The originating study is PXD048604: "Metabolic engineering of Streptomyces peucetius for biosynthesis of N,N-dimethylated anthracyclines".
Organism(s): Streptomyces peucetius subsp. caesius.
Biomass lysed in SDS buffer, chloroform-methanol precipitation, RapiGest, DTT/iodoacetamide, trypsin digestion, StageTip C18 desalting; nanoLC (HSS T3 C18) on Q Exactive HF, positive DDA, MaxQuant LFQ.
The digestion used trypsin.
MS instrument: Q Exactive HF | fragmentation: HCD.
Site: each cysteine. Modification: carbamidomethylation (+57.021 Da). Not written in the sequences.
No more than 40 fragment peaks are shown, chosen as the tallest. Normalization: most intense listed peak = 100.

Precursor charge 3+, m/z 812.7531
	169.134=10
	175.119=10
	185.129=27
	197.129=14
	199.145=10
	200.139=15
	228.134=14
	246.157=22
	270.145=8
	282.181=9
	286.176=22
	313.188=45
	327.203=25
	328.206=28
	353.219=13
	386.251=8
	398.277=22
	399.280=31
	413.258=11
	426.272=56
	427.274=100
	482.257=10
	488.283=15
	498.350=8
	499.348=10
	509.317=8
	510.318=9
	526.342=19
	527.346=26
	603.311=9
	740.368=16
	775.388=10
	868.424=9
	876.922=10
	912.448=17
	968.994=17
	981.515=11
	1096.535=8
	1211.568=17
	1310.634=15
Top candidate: LAESVIAADQKVDDLQHDLEAR
Estimated probability: 99%
Modified residues: none
Molecular formula: C103H170N30O38
Precursor error: +3.4 ppm
Intensity explained: 33%
Backbone bonds with an ion: 14 of 21
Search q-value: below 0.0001
Marked peaks:
mz,ion
185.129,b2
286.176,a3
246.157,y2
1211.568,y10
968.994,y17 2+
912.448,y16 2+
740.368,y6
488.283,y4
1310.634,y11
981.515,y8
775.388,y13-NH3 2+
876.922,y15 2+
175.119,y1
482.257,b5-H2O
868.424,y7
603.311,y5
1096.535,y9